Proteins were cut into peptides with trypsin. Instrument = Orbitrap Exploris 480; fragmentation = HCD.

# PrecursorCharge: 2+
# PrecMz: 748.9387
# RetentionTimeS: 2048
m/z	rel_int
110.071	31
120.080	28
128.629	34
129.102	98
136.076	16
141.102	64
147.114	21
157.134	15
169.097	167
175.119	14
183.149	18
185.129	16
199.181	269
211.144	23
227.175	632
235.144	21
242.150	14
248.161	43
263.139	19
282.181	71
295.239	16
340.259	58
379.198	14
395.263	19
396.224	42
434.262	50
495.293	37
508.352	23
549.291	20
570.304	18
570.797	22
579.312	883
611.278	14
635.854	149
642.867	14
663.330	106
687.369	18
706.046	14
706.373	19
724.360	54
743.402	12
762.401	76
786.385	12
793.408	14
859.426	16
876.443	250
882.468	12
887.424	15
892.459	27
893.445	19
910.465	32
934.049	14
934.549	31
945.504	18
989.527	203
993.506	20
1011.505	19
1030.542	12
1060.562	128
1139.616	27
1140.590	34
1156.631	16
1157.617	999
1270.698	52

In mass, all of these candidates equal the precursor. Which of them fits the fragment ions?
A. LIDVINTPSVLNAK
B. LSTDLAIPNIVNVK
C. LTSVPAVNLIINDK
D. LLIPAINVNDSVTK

D: LLIPAINVNDSVTK. b and y ions matched to peaks: 4 for A, 1 for B, 1 for C and 16 for D.

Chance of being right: 99%
Marked peaks: y1 at 147.114, y2 at 248.161, y4 at 434.262, y5 at 549.291, y6 at 663.330, y7 at 762.401, y8 at 876.443, y9 at 989.527, y10 at 1060.562, y11 at 1157.617, y11^2 at 579.312, y12 at 1270.698, y12^2 at 635.854, b2 at 227.175, b3 at 340.259, b5 at 508.352, y1-H2O at 129.102, y11-H2O at 1139.616, y11-NH3 at 1140.590, y11-H2O^2 at 570.304, y11-NH3^2 at 570.797, a2 at 199.181, internal-PA-CO at 141.102, internal-AI-CO at 157.134, internal-PA at 169.097, internal-IP-CO at 183.149, internal-AI at 185.129, internal-IP at 211.144, internal-IPA at 282.181, internal-LIPA at 395.263, internal-PAIN at 396.224, internal-PAINV at 495.293